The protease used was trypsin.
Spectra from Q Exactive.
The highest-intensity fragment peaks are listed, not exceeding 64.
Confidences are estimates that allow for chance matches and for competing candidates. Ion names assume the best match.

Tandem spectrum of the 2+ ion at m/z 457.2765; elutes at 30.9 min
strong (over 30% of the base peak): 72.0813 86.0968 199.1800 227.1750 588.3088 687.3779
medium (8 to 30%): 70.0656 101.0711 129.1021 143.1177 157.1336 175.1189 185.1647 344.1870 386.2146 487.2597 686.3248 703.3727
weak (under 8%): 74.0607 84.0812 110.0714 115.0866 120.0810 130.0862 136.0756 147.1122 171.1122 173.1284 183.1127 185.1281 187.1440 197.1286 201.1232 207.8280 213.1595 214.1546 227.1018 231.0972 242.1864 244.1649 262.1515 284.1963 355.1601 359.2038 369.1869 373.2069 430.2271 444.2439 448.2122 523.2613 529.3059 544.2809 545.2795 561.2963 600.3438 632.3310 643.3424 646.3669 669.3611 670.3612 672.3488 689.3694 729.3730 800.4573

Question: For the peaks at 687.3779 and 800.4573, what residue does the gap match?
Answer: The gap equals 113.0794 and corresponds to leucine or isoleucine (L/I), which has a residue mass of 113.0841.

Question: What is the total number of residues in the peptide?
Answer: A total of 8 residues.

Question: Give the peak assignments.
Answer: 175.1189 y1 +R, 386.2146 y3 +PN, 487.2597 y4 +T, 588.3088 y5 +T, 687.3779 y6 +V, 800.4573 y7 +L, 227.1750 b2 +LL, 369.1869 y3-NH3, 669.3611 y6-H2O, 199.1800 a2, 173.1284 internal VT-CO, 183.1127 internal VT-H2O, 185.1647 internal LV-CO, 201.1232 internal VT, 213.1595 internal LV, 70.0656 imm(P), 72.0813 imm(V), 74.0607 imm(T), 86.0968 imm(L/I)

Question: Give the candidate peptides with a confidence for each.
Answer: LLVTTPNR, secure
Looks chimeric with: FRGPSPEAAVSPR, 3+, precursor 457.58. Ions: 359.2038 y3, 529.3059 y5, 545.2795 b5, 600.3438 y6